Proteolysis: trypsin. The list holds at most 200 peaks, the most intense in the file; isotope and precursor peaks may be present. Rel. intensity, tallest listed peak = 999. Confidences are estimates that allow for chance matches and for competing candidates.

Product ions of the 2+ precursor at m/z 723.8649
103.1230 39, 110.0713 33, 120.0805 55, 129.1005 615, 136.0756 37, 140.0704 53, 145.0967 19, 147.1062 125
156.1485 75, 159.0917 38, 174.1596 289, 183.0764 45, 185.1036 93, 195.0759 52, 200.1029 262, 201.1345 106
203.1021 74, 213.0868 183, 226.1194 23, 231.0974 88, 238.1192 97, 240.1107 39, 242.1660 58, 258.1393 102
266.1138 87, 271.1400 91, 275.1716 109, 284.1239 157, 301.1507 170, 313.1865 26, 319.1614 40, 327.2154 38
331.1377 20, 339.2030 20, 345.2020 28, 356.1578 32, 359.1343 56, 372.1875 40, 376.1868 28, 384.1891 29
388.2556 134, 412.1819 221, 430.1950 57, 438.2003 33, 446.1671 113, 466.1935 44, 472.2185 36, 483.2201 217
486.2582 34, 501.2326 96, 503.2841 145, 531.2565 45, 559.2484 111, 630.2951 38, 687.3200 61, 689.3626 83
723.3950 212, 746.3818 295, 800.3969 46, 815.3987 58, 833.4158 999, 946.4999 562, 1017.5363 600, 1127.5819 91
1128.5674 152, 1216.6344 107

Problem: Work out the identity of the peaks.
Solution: 275.1716 = y2; 388.2556 = y3; 503.2841 = y4; 689.3626 = y5; 746.3818 = y6; 833.4158 = y7; 946.4999 = y8; 1017.5363 = y9; 1216.6344 = y11; 231.0974 = b2; 430.1950 = b4; 501.2326 = b5; 486.2582 = y4-NH3; 815.3987 = y7-H2O; 1127.5819 = y10-H2O; 1128.5674 = y10-NH3; 213.0868 = b2-H2O; 284.1239 = b3-H2O; 412.1819 = b4-H2O; 483.2201 = b5-H2O; 203.1021 = a2; 200.1029 = internal AQ; 271.1400 = internal AQA; 301.1507 = internal TAQ; 313.1865 = internal QAI; 331.1377 = internal SGW; 359.1343 = internal GWD; 372.1875 = internal TAQA; 446.1671 = internal SGWD; 472.2185 = internal GWDL; 159.0917 = W immonium

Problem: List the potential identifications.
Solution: ETAQAISGWDLQK
Chance of being right: 0.99
Alternatives: none